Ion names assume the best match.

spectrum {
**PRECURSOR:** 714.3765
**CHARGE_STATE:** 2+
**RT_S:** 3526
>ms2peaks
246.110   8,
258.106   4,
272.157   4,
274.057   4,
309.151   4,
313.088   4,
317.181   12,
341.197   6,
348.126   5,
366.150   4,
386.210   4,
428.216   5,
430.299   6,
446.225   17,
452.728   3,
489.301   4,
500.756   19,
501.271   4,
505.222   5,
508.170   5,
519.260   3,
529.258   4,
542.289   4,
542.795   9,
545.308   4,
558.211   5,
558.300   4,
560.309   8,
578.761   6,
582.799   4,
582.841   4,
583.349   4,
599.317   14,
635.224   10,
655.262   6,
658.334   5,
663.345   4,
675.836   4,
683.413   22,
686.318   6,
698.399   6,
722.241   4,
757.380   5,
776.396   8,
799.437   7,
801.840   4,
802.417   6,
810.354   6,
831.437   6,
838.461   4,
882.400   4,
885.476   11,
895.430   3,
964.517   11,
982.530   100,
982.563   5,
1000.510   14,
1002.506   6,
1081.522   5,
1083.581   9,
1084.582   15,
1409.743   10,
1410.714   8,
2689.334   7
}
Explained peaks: 683.413: y6, 885.476: y8, 982.530: y9, 1083.581: y10, 542.289: y10²⁺, 246.110: b3, 446.225: b5, 964.517: y9-H2O, 428.216: b5-H2O
Plausible peptides:
1. SSAVTPSDQGLLPR (90%)
Formula: C60H102N18O22
Monoisotopic mass: 1426.7416 Da
Error: -2.2 ppm
Intensity explained: 36%
Backbone bonds with an ion: 5 of 13
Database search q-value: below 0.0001
Source protein: Uncharacterized TLC domain-containing protein C17A2.02c (SPAC17A2.02c, O13752)
Location: 2-15
Organism: Schizosaccharomyces pombe
Precursor neutral mass: 1426.738 Da
Order not fixed by the main ion series: S1-A3, S7-D8, Q9-R14

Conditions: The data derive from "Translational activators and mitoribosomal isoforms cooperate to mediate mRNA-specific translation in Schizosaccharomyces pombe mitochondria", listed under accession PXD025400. The sample was sourced from Schizosaccharomyces pombe 927. Experimental condition: material: mitochondria; extract: anti-cMyc immunoprecipitate. Enzyme used for proteolysis: trypsin. Source instrument: timsTOF Pro.